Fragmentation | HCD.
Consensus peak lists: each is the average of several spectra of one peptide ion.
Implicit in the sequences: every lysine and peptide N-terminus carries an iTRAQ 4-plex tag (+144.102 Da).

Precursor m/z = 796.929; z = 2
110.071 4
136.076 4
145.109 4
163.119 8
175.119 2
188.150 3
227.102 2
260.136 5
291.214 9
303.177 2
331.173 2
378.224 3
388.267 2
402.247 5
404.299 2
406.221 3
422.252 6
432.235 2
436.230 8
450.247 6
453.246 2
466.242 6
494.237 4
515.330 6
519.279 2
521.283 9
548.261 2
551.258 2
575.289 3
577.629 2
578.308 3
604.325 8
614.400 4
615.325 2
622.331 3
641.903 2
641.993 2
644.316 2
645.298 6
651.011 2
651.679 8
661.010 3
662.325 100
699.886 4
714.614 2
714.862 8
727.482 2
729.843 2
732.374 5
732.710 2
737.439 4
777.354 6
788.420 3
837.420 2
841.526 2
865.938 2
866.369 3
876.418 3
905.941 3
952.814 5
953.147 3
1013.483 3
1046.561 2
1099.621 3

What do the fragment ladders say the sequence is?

With m/z 796.929 and charge 2+, the precursor has a neutral mass of 1591.843 Da.

Here is the y series, read from the C-terminus and starting from water plus a proton (19.018):
y1 175.119: +156.101 = R
y ion 402.247: +227.128 = a gap (could be A + R, or L/I + N, or Q + V, in either order)
y ion 515.330: +113.083 = L/I
y ion 614.400: +99.070 = V
y ion 727.482: +113.082 = L/I
y ion 841.526: +114.044 = N
y ion 1099.621: +258.095 = a mass that would fit E + E
Difference between MH+ and the last y ion: 493.23 = a gap (could be W + Y, after taking off the terminal +144.10, in either order)

From a start of one proton (1.007), the b ions read from the N-terminal end:
b1 260.136: +259.129 = D with the terminal +144.10
b2 331.173: +71.037 = A
b3 494.237: +163.064 = Y
b4 551.258: +57.021 = G
b ion 866.369: +315.111 = a gap (could be E + W, in either order)

Given the precursor mass, the b ion at 551.258 and the y ion at 841.526 break bonds that are 201.07 apart: a gap (could be N + S, in either order)

Result: DAYG(201.07 Da)NLVL(227.128 Da)R, incomplete where a mass is shown. Mass does not tell L from I, so L stands for either.

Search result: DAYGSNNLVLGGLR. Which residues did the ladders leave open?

201.07 = SN (calculated 201.075)
227.128 = GGL (calculated 227.127)
Whole peptide: calculated 1591.844 Da, measured 1591.843.

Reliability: 99%
Peak annotations: 136.08 (immonium Y); 145.11 (tag ion); 175.12 (y1); 260.14 (b1); 303.18 (a2); 331.17 (b2); 402.25 (y4); 466.24 (a3); 494.24 (b3); 515.33 (y5); 551.26 (b4); 614.40 (y6); 727.48 (y7); 788.42 (prec-NH3^2+); 841.53 (y8); 866.37 (b7); 1099.62 (y11)